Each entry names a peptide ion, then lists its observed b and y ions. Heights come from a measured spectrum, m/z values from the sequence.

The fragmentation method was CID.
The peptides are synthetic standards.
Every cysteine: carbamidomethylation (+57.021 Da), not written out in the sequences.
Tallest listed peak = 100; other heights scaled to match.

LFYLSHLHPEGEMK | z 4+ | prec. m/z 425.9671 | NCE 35
(261.160,6%) [b2]
(278.153,7%) [y2]
(345.660,20%) [y6++]
(388.854,2%) [y10+++]
(407.196,2%) [y3]
(413.217,3%) [b10+++]
(414.189,1%) [y7++]
(470.731,3%) [y8++]
(475.238,10%) [b12+++]
(480.903,100%) [y12+++]
(506.274,7%) [b8++]
(529.926,65%) [y13+++]
(539.261,2%) [y9++]
(582.777,15%) [y10++]
(639.319,9%) [y11++]
(690.313,1%) [y6]
(712.354,2%) [b12++]
(720.851,2%) [y12++]

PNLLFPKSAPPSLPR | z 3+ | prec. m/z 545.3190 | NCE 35
(212.103,24%) [b2]
(272.172,2%) [y2]
(285.174,9%) [y5++]
(325.187,25%) [b3]
(333.700,89%) [y6++]
(369.219,3%) [y7++]
(385.256,7%) [y3]
(405.747,1%) [b7++]
(438.271,17%) [b4]
(449.263,2%) [b8++]
(472.288,11%) [y4]
(476.782,11%) [y9++]
(484.782,6%) [b9++]
(525.309,58%) [y10++]
(533.308,8%) [b10++]
(569.341,57%) [y5]
(585.340,30%) [b5]
(598.843,83%) [y11++]
(625.351,1%) [b12++]
(655.385,81%) [y12++]
(666.393,62%) [y6]
(682.392,5%) [b6]
(711.927,100%) [y13++]
(737.430,10%) [y7]
(768.948,49%) [y14++]
(810.487,5%) [b7]
(824.462,20%) [y8]
(897.519,1%) [b8]
(952.557,3%) [y9]
(968.556,29%) [b9]
(1049.610,2%) [y10]

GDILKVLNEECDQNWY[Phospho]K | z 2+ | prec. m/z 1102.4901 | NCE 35
(390.142,48%) [y2]
(399.224,23%) [b4]
(527.319,14%) [b5]
(576.222,39%) [y3]
(626.387,63%) [b6]
(636.319,2%) [b11++]
(690.265,50%) [y4]
(693.832,9%) [b12++]
(739.471,61%) [b7]
(789.800,10%) [y11++]
(814.883,2%) [b14++]
(818.323,17%) [y5]
(839.334,10%) [y12++]
(853.514,27%) [b8]
(903.382,92%) [y13++]
(933.350,35%) [y6]
(959.924,42%) [y14++]
(982.557,41%) [b9]
(1016.466,55%) [y15++]
(1029.437,17%) [b16++]
(1073.979,32%) [y16++]
(1093.381,21%) [y7]
(1111.599,3%) [b10]
(1222.423,35%) [y8]
(1271.630,13%) [b11]
(1351.466,48%) [y9]
(1386.657,94%) [b12]
(1465.509,100%) [y10]
(1514.716,26%) [b13]
(1578.593,87%) [y11]
(1628.758,16%) [b14]
(1677.661,83%) [y12]
(1805.756,12%) [y13]
(1814.838,22%) [b15]
(1918.840,3%) [y14]

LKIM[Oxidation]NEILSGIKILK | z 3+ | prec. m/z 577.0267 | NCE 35
(187.144,1%) [y3++]
(242.186,9%) [b2]
(251.192,2%) [y4++]
(260.197,15%) [y2]
(307.734,4%) [y5++]
(336.244,2%) [y6++]
(355.270,5%) [b3]
(373.281,29%) [y3]
(379.760,3%) [y7++]
(429.741,9%) [b7++]
(436.302,37%) [y8++]
(486.283,4%) [b8++]
(492.844,10%) [y9++]
(501.376,7%) [y4]
(502.306,28%) [b4]
(529.799,7%) [b9++]
(557.366,14%) [y10++]
(558.310,66%) [b10++]
(614.460,8%) [y5]
(616.349,27%) [b5]
(671.481,5%) [y6]
(678.900,25%) [b12++]
(687.905,8%) [y12++]
(735.442,74%) [b13++]
(744.447,100%) [y13++]
(745.391,31%) [b6]
(758.513,7%) [y7]
(791.984,37%) [b14++]
(808.494,12%) [y14++]
(858.475,16%) [b7]
(871.598,3%) [y8]
(984.682,2%) [y9]
(1115.613,8%) [b10]
(1228.697,1%) [b11]

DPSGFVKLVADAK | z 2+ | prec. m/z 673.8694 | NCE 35
(218.150,4%) [y2]
(404.214,1%) [y4]
(503.282,1%) [y5]
(504.209,2%) [b5]
(524.313,2%) [y10++]
(567.830,5%) [y11++]
(603.277,2%) [b6]
(616.366,100%) [y6]
(744.461,3%) [y7]
(843.530,3%) [y8]
(844.456,2%) [b8]
(943.525,2%) [b9]
(990.598,1%) [y9]
(1014.562,6%) [b10]
(1047.620,2%) [y10]
(1129.589,7%) [b11]
(1200.626,1%) [b12]

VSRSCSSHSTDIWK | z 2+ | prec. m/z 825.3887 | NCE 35
(333.192,30%) [y2]
(343.209,3%) [b3]
(443.725,1%) [y7++]
(446.276,19%) [y3]
(451.201,4%) [b8++]
(494.717,7%) [b9++]
(545.241,5%) [b10++]
(561.303,8%) [y4]
(590.271,4%) [b5]
(602.754,100%) [b11++]
(610.772,2%) [y10++]
(654.288,3%) [y11++]
(659.296,62%) [b12++]
(662.351,8%) [y5]
(677.304,5%) [b6]
(732.338,10%) [y12++]
(749.383,19%) [y6]
(752.336,64%) [b13++]
(764.336,15%) [b7]
(775.854,7%) [y13++]
(886.442,8%) [y7]
(901.394,25%) [b8]
(973.474,4%) [y8]
(988.427,3%) [b9]
(1060.506,3%) [y9]
(1089.474,3%) [b10]
(1204.501,70%) [b11]
(1220.536,4%) [y10]
(1307.568,5%) [y11]
(1317.585,49%) [b12]
(1503.665,8%) [b13]